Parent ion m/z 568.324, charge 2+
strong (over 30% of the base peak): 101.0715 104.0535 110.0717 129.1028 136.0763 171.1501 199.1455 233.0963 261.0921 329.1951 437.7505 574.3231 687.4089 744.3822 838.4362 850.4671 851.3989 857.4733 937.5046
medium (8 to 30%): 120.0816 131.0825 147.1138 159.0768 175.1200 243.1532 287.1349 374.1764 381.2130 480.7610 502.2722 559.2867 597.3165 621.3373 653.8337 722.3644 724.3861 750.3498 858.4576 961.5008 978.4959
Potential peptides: {"VVVNTIEYAK": 0.99}
Formula: C52H86N12O16 | Monoisotopic mass: 1134.6285 Da | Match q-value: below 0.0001 | Taxon: Acididesulfobacillus acetoxydans | Observed mass: 1134.633 Da | Order not shown by the fragments: T5-E7, Y8-A9
Interpreted peaks:
| m/z | ion |
|---|---|
| 147.1138 | y1 |
| 381.2130 | y3 |
| 724.3861 | y6 |
| 838.4362 | y7 |
| 937.5046 | y8 |
| 199.1455 | b2 |
| 129.1028 | y1-H2O |
| 171.1501 | a2 |
| 136.0763 | immonium Y |
Probably co-isolated: SAQYLGEQLK [z=2] - b2 159.0768, b3 287.1349, y5 574.3231, y6 687.4089, y7 850.4671

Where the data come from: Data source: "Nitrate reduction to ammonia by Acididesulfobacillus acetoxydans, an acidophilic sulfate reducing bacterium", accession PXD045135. Sample source (organism): Acididesulfobacillus acetoxydans. Sample conditions: strain: DSM 29876; material: cells; medium: anoxic basal medium with glycerol and yeast extract; time: mid-exponential phase; treatment: nitrate as electron acceptor (20 mM nitrate). Proteolysis: trypsin. Measured on Orbitrap Exploris 480 (HCD).